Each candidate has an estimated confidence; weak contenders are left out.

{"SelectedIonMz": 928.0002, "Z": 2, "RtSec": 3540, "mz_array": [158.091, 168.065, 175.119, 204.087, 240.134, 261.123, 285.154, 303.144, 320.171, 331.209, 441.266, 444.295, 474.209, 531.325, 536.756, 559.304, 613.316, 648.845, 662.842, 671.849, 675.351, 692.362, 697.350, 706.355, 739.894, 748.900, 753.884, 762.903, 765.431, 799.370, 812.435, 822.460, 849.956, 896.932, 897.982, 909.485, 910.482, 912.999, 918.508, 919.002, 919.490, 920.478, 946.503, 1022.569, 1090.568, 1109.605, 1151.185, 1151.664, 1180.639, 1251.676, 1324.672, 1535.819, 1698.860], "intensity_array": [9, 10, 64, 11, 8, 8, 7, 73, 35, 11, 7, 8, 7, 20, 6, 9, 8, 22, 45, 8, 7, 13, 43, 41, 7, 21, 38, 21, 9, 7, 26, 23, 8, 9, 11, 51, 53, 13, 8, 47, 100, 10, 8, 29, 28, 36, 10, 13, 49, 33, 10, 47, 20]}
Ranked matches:
1) YRGNLAASLSGPHSIVGR	near certain, 99%
Mods: none
Chemical formula: C80H131N27O24
Theoretical neutral mass: 1853.9860 Da
Backbone bonds with an ion: 14 of 17
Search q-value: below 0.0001
Protein: Superoxide dismutase [Cu-Zn] (SOD3, A0A9L0SUY6)
Protein's organism: Equus caballus
Residues whose order the peaks leave open: Y1-R2, N4-L5, P12-H13
Annotated peaks:
mz,ion
158.091,y1-NH3
175.119,y1
285.154,internal GNL
303.144,b2-NH3
320.171,b2
331.209,y3
444.295,y4
474.209,b4-NH3
531.325,y5
662.842,b13²⁺
675.351,b6
697.350,b14-H2O²⁺
706.355,b14²⁺
739.894,y15²⁺
753.884,b15-H2O²⁺
762.903,b15²⁺
765.431,y7
812.435,b16²⁺
822.460,y8
909.485,y9
910.482,y9 13C
918.508,a9
919.002,precursor-H2O²⁺
919.490,precursor-NH3²⁺
946.503,b9
1022.569,y10
1090.568,b11
1109.605,y11
1180.639,y12
1251.676,y13
1324.672,b13
1535.819,y16

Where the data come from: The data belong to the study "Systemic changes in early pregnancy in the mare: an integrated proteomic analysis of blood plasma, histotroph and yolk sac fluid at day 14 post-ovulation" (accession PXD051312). Sample from Equus caballus. Protein cleavage by trypsin. The method of fragmentation was HCD.